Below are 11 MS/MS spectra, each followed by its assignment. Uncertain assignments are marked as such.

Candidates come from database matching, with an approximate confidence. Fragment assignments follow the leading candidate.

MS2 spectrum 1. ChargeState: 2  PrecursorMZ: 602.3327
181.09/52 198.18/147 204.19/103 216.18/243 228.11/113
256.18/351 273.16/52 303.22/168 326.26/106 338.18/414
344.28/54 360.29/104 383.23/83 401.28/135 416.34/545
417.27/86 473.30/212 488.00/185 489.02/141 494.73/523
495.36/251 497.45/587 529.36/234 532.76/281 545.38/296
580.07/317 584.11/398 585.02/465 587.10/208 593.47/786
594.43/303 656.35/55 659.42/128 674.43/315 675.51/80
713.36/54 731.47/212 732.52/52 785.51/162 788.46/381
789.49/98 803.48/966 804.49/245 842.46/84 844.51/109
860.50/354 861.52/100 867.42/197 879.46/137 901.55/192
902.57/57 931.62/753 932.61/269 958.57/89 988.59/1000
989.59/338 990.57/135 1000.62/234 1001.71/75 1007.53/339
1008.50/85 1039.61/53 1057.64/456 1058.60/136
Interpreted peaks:
303.22: y3
416.34: y4
545.38: y5
273.16: y5++
731.47: y6
860.50: y7
988.59: y8
494.73: y8++
216.18: b2
344.28: b3
473.30: b4
659.42: b5
788.46: b6
901.55: b7
958.57: b8
1057.64: b9
529.36: b9++
713.36: y6-H2O
842.46: y7-H2O
198.18: b2-H2O
326.26: b3-H2O
1039.61: b9-H2O
593.47: parent-H2O++
417.27: y4 iso1
732.52: y6 iso1
789.49: b6 iso1
861.52: y7 iso1
902.57: b7 iso1
989.59: y8 iso1
1058.60: b9 iso1
Ranked matches:
#1 SKKEE(+57.02)ELGVK - moderate, 65%
#2 SKKE(+57.02)EELGVK - very low, 5%

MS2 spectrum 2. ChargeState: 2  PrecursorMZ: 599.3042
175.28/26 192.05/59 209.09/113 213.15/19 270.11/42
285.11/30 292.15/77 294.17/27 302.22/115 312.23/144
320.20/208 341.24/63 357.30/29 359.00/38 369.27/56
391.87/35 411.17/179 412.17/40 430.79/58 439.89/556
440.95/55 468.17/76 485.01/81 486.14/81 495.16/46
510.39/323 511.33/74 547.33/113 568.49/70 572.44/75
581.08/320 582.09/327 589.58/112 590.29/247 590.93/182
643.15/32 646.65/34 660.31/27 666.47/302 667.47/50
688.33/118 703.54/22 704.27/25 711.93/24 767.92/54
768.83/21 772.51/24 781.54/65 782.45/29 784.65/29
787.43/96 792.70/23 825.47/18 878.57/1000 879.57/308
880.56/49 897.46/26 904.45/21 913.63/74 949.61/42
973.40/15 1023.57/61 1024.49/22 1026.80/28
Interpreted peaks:
175.28: y1
312.23: y2
411.17: y3
510.39: y4
666.47: y6
781.54: y7
878.57: y8
439.89: y8++
192.05: b1
320.20: b2
688.33: b6
787.43: b7
1023.57: b9
294.17: y2-H2O
302.22: b2-H2O
292.15: a2
660.31: a6
590.29: parent-H2O++
412.17: y3 iso1
511.33: y4 iso1
667.47: y6 iso1
782.45: y7 iso1
879.57: y8 iso1
1024.49: b9 iso1
Ranked matches:
#1 (+27.99)-YQPDGVVVHR - high, 90%
Bond coverage: 8 of 9; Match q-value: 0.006; Stretches of unproven order: G5-V6

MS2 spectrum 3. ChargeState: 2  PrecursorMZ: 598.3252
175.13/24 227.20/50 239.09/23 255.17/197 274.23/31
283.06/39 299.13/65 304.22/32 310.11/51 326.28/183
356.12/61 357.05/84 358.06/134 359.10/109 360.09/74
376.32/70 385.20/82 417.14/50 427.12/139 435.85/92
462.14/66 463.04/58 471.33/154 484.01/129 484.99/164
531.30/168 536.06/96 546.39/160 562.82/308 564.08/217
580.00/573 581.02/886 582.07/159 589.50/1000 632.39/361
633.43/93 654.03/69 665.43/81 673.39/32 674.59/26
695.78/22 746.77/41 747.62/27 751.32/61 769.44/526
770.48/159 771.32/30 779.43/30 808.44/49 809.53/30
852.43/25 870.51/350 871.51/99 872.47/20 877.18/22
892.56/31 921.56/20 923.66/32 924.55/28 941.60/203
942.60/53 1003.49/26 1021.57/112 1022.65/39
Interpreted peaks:
175.13: y1
304.22: y2
417.14: y3
531.30: y4
632.39: y5
769.44: y6
385.20: y6++
870.51: y7
435.85: y7++
941.60: y8
471.33: y8++
255.17: b2
326.28: b3
665.43: b6
779.43: b7
892.56: b8
1021.57: b9
852.43: y7-H2O
546.39: b5-H2O
1003.49: b9-H2O
227.20: a2
589.50: parent-H2O++
633.43: y5 iso1
770.48: y6 iso1
871.51: y7 iso1
942.60: y8 iso1
1022.65: b9 iso1
Ranked matches:
#1 (+27.99)-LIATHTNLER - high, 90%
Bond coverage: 8 of 9; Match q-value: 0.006; Stretches of unproven order: L1-I2

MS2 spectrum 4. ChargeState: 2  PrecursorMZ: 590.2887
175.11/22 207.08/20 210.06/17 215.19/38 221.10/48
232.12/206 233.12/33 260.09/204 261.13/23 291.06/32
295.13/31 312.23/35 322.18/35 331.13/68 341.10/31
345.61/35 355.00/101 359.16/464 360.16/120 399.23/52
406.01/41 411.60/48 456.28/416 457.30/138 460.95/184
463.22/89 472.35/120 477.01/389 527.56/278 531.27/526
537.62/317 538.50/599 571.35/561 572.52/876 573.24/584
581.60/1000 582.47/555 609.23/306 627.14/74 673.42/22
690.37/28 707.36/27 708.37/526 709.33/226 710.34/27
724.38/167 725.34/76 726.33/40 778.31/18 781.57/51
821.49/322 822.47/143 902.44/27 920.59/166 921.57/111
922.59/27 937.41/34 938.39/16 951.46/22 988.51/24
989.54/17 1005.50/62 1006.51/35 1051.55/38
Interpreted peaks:
175.11: y1
312.23: y2
399.23: y3
456.28: y4
571.35: y5
708.37: y6
355.00: y6++
821.49: y7
920.59: y8
460.95: y8++
260.09: b2
359.16: b3
472.35: b4
609.23: b5
724.38: b6
1005.50: b9
295.13: y2-NH3
690.37: y6-H2O
902.44: y8-H2O
707.36: b6-NH3
988.51: b9-NH3
232.12: a2
331.13: a3
581.60: parent-H2O++
360.16: b3 iso1
457.30: y4 iso1
709.33: y6 iso1
725.34: b6 iso1
822.47: y7 iso1
921.57: y8 iso1
989.54: b9-NH3 iso1
1006.51: b9 iso1
Ranked matches:
#1 C(+57.02)VVIHN(+0.98)GSHR - very high, 99%
Bond coverage: 8 of 9; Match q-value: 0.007; Stretches of unproven order: C1-V2

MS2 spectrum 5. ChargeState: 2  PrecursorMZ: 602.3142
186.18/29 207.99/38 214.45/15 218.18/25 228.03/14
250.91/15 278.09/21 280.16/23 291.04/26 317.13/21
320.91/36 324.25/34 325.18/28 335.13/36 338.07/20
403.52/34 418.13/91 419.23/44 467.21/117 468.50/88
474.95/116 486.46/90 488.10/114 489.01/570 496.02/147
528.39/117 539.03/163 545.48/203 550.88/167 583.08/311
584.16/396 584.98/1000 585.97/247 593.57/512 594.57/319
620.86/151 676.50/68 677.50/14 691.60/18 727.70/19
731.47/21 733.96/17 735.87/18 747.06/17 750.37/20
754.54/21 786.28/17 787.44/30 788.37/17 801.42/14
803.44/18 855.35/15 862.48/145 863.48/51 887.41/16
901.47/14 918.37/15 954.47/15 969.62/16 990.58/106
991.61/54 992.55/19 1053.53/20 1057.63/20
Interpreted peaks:
218.18: y2
317.13: y3
418.13: y4
676.50: y6
862.48: y7
990.58: y8
496.02: y8++
545.48: y9++
528.39: b4
1057.63: b9
324.25: b3-H2O
186.18: a2
593.57: parent-H2O++
677.50: y6 iso1
863.48: y7 iso1
991.61: y8 iso1
Ranked matches:
#1 NVKE(+57.02)EETVAK - moderate, 70%

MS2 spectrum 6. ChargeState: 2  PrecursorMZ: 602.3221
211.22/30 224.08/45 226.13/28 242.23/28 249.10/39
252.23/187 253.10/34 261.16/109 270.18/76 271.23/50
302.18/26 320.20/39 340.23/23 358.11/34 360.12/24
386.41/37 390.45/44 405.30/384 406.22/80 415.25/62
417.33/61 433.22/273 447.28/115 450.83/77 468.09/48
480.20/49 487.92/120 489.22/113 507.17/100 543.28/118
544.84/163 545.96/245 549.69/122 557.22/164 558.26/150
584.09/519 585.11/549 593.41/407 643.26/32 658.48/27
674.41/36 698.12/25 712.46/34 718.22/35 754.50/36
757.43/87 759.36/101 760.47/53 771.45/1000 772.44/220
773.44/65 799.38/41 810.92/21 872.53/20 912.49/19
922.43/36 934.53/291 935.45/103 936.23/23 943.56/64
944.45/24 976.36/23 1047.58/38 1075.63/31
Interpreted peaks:
261.16: y2
447.28: y4
674.41: y6
771.45: y7
934.53: y8
1047.58: y9
270.18: b2
433.22: b3
658.48: b5
757.43: b6
943.56: b8
252.23: b2-H2O
415.25: b3-H2O
242.23: a2
405.30: a3
593.41: parent-H2O++
772.44: y7 iso1
935.45: y8 iso1
944.45: b8 iso1
Ranked matches:
#1 (+27.99)-KIYPQVGENK - moderate, 70%
#2 K(+27.99)IYPQVGENK - very low, 10%

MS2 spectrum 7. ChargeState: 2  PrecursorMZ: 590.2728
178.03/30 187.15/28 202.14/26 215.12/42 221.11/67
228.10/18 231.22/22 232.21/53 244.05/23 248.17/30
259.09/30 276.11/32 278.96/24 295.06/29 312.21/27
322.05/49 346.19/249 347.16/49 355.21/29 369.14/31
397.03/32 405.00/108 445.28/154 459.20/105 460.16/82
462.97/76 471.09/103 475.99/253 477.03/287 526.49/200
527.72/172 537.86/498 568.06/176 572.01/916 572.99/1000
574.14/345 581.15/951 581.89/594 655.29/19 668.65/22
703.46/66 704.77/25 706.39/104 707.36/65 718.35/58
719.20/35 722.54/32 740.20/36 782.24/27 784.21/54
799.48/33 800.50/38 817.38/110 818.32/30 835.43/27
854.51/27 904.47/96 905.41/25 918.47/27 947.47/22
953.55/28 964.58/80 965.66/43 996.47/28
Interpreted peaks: -
Ranked matches: no reliable match

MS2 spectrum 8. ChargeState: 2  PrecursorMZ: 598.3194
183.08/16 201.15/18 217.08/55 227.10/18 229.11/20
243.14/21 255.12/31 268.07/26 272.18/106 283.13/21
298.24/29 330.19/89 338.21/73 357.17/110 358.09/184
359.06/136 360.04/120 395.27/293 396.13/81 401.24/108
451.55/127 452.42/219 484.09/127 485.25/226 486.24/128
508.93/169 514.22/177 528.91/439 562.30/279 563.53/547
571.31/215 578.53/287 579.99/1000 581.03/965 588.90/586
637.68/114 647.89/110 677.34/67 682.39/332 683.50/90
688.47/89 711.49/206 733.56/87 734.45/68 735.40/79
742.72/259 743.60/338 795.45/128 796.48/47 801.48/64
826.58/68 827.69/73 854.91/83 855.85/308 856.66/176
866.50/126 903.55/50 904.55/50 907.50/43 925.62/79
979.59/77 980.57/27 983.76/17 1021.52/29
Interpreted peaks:
338.21: y2
395.27: y3
298.24: y5++
682.39: y6
795.45: y7
866.50: y8
979.59: y9
217.08: b2
330.19: b3
401.24: b4
514.22: b5
688.47: b7
801.48: b8
1021.52: b10
588.90: parent-H2O++
396.13: y3 iso1
683.50: y6 iso1
796.48: y7 iso1
980.57: y9 iso1
Ranked matches:
#1 SEIAISSLGYR - very high, 99%
Bond coverage: 9 of 10; Stretches of unproven order: S1-E2

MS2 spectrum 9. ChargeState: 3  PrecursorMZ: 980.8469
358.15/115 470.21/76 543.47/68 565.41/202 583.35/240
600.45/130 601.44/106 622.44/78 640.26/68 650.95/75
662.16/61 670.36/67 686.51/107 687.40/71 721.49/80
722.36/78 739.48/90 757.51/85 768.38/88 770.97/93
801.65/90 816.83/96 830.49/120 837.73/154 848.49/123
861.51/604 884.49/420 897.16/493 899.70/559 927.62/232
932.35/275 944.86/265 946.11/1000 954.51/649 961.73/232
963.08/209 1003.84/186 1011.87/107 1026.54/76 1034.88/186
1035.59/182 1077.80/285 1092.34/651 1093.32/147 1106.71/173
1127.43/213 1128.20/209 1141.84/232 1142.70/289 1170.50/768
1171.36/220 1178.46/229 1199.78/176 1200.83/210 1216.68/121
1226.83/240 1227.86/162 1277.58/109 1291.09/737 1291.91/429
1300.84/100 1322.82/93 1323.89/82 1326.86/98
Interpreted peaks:
543.47: y5
358.15: y7++
1300.84: y13
899.70: y18++
1092.34: y22++
1141.84: y23++
1170.50: y24++
1226.83: y25++
757.51: b8
1142.70: b12
963.08: b20++
470.21: b5-H2O
583.35: b6-H2O
640.26: b7-H2O
739.48: b8-H2O
600.45: y12++ or y18+++
954.51: b10-H2O or b20-H2O++
Ranked matches:
#1 ITATTIGVNTGLPATDITPSVSNTASATHK isolated at M+1 - low, 50%
#2 ITATTIGVNTGLPATDITPSVSN(+0.98)TASATHK - very low, 35%

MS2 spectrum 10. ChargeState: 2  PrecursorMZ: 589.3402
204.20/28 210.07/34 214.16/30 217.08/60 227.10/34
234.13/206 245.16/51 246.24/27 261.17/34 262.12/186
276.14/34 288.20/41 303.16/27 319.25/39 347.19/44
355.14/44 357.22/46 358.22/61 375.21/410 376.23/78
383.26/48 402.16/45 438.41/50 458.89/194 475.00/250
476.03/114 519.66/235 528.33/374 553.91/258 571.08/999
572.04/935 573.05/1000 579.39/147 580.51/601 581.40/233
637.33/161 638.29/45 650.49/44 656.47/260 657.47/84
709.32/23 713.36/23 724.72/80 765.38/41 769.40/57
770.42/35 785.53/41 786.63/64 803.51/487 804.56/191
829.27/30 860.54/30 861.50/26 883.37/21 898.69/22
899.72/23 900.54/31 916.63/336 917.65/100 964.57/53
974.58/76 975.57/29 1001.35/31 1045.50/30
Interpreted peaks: -
Ranked matches: none found

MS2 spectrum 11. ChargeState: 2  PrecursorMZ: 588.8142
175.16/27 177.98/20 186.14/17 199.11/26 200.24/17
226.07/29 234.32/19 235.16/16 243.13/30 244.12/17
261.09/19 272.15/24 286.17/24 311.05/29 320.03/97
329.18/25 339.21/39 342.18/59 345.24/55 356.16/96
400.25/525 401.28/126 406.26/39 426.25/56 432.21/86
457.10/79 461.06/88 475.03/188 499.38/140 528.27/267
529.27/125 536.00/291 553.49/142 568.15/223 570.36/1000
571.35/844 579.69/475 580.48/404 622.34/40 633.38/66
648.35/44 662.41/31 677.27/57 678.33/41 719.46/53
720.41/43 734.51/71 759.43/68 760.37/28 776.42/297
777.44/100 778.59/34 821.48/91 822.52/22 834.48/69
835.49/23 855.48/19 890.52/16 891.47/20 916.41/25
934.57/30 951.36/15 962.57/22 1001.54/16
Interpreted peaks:
406.26: y4
633.38: y6
734.51: y7
821.48: y8
934.57: y9
243.13: b2
356.16: b3
916.41: y9-H2O
226.07: b2-NH3
339.21: b3-NH3
426.25: b4-NH3
855.48: b8-NH3
579.69: parent-H2O++
822.52: y8 iso1
Ranked matches:
#1 QNLSTINTGTK - moderate, 80%

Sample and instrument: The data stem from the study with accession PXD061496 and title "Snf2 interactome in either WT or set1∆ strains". Organism of origin: Saccharomyces cerevisiae. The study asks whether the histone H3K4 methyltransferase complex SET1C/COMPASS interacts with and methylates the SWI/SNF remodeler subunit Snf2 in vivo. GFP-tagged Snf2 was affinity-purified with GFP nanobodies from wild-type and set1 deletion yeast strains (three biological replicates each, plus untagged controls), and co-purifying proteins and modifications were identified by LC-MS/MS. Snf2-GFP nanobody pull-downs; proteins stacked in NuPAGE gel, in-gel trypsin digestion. Peptides were generated by digestion with trypsin. The instrument in this experiment was Orbitrap Fusion. Fragment m/z values are accurate only to about 0.5.